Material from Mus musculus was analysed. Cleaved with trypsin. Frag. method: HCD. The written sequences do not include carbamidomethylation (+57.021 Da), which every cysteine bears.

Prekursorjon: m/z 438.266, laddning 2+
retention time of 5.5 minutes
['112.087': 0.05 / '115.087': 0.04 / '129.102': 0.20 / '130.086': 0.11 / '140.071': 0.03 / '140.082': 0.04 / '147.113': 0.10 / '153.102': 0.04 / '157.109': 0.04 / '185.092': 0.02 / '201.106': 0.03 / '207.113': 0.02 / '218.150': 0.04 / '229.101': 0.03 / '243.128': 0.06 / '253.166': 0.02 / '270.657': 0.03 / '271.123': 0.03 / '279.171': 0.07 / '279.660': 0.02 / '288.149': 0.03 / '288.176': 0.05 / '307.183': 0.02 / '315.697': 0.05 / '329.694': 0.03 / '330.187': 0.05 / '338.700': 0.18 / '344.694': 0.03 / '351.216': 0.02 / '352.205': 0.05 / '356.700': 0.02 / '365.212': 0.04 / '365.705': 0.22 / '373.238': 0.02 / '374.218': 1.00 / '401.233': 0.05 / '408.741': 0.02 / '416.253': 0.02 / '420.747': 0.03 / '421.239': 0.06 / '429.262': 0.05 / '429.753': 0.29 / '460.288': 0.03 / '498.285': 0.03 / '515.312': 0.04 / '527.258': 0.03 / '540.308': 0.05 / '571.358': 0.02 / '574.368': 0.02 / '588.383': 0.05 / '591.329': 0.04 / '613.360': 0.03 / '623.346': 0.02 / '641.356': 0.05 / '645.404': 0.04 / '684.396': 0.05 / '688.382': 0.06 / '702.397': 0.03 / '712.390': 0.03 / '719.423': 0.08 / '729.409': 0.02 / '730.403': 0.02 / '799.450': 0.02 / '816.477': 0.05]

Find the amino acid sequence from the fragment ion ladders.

The precursor has m/z 438.266 and charge 2+, which gives a neutral mass of 874.517 Da.

y series read C-terminus first; origin at water plus a proton (19.018):
y1 147.113: +128.095 = K
y2 218.150: +71.037 = A
y? 588.383: +370.233 = residues not identified by this step
y? 719.423: +131.040 = M
Spacing between the final y ion and MH+: 156.10 = R

b ions, from the N-terminus, starting at a proton (1.007):
b2 288.149: +287.142 = possibly M + R, or T + W (order not shown)
b3 401.233: +113.084 = L/I

Across the two ladders, b 401.233 to the complement of y 218.150: 257.15 = possibly E + K, or R + T (order not shown)

From these steps alone: RML[257.15]AK. Each L may be isoleucine.

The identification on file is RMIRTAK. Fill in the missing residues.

RT weighs 257.149, for the gap of 257.15.
Calculated mass 874.517 Da; observed 874.517 Da.

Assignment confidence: almost certain
Matched peaks: {"147.11": "y1", "218.15": "y2", "588.38": "y5", "719.42": "y6", "288.15": "b2", "401.23": "b3", "279.17": "b4^2", "329.69": "b5^2", "365.21": "b6^2", "129.10": "y1-H2O", "130.09": "y1-NH3", "571.36": "y5-NH3", "702.40": "y6-NH3", "271.12": "b2-NH3", "540.31": "b4-NH3", "270.66": "b4-NH3^2", "641.36": "b5-NH3", "712.39": "b6-NH3", "356.70": "b6-NH3^2", "373.24": "a3", "429.26": "p-H2O^2", "429.75": "p-NH3^2", "112.09": "R-NH3 immonium"}